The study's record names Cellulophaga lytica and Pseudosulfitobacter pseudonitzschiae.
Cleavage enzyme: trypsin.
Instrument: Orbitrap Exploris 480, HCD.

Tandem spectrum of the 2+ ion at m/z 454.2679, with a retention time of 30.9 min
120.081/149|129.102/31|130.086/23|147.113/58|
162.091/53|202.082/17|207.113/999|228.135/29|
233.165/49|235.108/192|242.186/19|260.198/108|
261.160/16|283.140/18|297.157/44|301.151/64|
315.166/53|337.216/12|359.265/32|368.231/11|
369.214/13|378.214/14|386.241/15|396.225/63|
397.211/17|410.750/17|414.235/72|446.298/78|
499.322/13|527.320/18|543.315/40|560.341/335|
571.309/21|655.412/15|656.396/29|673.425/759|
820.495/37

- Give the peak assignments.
  207.113 a2+ | 673.425 y6+ | 560.341 y5+ | 235.108 b2+ | 120.081 imm(F) | 260.198 y2+ | 446.298 y4+ | 414.235 internal INSV | 301.151 internal NSV | 147.113 y1+ | 315.166 internal INS | 233.165 internal FI-CO | 297.157 internal INS-H2O | 543.315 y5-NH3+ | 820.495 y7+ | 359.265 y3+ | 129.102 y1-H2O+ | 656.396 y6-NH3+ | 228.135 internal IN | 130.086 y1-NH3+ | 242.186 y2-H2O+ | 283.140 internal NSV-H2O | 410.750 y7++ | 202.082 internal NS | 261.160 internal FI | 655.412 y6-H2O+ | 337.216 y6++

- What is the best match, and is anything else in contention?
  #1 SFINSVLK (prob. 0.99)

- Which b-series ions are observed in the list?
  b2.

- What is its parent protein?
  Protein translocase subunit SecA (secA, F0RFD6, Cellulophaga lytica), residues 2 to 9.